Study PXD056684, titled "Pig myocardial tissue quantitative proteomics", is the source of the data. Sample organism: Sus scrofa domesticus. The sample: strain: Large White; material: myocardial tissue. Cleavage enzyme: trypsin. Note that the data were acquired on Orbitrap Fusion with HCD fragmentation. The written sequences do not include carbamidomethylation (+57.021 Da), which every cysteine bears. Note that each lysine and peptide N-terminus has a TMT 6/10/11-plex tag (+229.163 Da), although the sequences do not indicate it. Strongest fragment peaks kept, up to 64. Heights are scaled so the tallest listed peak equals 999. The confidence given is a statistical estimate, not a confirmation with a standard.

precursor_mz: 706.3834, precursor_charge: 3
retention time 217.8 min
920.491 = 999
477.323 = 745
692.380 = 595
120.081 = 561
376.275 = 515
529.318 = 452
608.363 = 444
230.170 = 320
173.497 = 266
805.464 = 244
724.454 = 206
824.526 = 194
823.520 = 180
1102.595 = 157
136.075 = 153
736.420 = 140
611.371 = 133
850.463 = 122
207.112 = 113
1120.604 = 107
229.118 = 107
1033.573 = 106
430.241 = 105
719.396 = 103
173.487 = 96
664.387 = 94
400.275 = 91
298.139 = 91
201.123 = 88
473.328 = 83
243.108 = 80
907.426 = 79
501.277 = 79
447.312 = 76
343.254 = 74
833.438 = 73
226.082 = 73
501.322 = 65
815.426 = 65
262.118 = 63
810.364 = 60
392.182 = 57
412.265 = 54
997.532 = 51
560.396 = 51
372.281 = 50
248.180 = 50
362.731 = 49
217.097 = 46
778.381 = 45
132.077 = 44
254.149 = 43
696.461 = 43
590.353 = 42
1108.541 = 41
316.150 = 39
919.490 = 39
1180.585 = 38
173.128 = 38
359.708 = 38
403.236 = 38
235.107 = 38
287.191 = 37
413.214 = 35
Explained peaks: 376.28 y1; 477.32 y2; 608.36 y3; 736.42 y4; 850.46 y5; 997.53 y6; 287.19 b1; 400.28 b2; 529.32 b3; 692.38 b4; 805.46 b5; 920.49 b6; 1033.57 b7; 1120.60 b8; 590.35 y3-H2O; 719.40 y4-NH3; 359.71 y4-H2O 2+; 833.44 y5-NH3; 1102.60 b8-H2O; 372.28 a2; 501.32 a3; 664.39 a4; 173.13 internal LS-CO; 201.12 internal LS; 207.11 internal SF-CO; 217.10 internal SF-H2O; 229.12 internal LD; 235.11 internal SF; 243.11 internal NQ; 262.12 internal FN; 298.14 internal DLS-H2O; 316.15 internal DLS; 392.18 internal YLD; 120.08 immonium F; 136.08 immonium Y; 230.17 tag ion
Ranked matches:
  GLEYLDLSFNQMTK - 0.99
Mods: only the fixed ones
Elemental formula: C90[13C]8H155N19[15N]2O28S
Precursor error: +0.2 ppm
Bond coverage: 13 of 13
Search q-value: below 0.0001
Precursor neutral mass: 2116.128 Da
Stretches of unproven order: none